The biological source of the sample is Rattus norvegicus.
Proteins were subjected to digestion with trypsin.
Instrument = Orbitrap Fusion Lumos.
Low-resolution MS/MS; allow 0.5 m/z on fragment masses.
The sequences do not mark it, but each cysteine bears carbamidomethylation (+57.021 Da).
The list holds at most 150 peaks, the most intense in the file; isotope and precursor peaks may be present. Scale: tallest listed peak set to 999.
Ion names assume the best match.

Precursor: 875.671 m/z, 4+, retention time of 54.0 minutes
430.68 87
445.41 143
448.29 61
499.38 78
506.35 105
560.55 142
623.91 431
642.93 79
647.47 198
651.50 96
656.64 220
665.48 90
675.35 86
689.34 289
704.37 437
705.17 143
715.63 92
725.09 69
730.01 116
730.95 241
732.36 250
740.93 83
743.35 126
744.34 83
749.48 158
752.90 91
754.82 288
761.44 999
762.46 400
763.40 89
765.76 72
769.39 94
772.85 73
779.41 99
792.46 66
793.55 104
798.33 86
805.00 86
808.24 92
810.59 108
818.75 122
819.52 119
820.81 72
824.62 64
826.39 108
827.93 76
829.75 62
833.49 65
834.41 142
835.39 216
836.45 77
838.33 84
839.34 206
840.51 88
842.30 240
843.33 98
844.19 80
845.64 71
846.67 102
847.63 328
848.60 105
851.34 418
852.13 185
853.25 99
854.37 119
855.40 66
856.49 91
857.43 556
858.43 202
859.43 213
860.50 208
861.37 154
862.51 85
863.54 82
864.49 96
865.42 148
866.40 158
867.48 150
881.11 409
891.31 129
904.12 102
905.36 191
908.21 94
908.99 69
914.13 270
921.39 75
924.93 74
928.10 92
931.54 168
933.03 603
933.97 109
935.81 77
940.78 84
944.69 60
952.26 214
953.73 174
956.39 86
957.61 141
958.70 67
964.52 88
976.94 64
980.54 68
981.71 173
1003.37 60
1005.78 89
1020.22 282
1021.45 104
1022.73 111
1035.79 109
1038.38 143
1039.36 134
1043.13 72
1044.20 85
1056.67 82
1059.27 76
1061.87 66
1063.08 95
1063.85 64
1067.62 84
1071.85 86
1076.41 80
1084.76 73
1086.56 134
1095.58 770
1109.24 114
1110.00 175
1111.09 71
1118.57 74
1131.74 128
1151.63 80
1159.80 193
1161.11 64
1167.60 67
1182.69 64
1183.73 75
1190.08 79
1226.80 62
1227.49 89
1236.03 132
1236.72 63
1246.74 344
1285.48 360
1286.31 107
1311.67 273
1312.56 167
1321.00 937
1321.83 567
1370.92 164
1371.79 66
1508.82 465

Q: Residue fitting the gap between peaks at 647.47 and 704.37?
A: Gap of 56.90 observed, consistent with residue mass 57.02 for glycine (G).

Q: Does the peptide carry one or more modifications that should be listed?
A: No modification to report.

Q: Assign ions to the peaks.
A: 761.44 (y8+), 1321.00 (b25++), 857.43 (b24+++), 704.37 (y7+), 623.91 (y13++), 881.11 (b25+++), 762.46 (y8+ isotope), 1285.48 (b24++), 1246.74 (y13+), 847.63 (y18++), 1311.67 (b11+), 647.47 (y6+), 1159.80 (y24++), 953.73 (b17++), 931.54 (y10+), 1312.56 (b11+ isotope), 865.42 (b7+), 445.41 (y4+), 705.17 (y7+ isotope), 560.55 (y5+), 1131.74 (y12+), 904.12 (b16++), 1182.69 (b10+)

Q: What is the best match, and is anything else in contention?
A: KCFSIDNPGYEPEVVAVHPGGDTVAVGGSDGNVR [0.99]

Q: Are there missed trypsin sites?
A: Uncut after K1; total 1.

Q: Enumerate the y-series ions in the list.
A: y4, y5, y6, y7, y8, y10, y12, y13, y18 and y24.

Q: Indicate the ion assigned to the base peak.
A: The ion observed at m/z 761.44 is y8+. It represents the last 8 residues (GGSDGNVR), charge 1+.

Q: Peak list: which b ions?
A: b7, b10, b11, b16, b17, b24 and b25.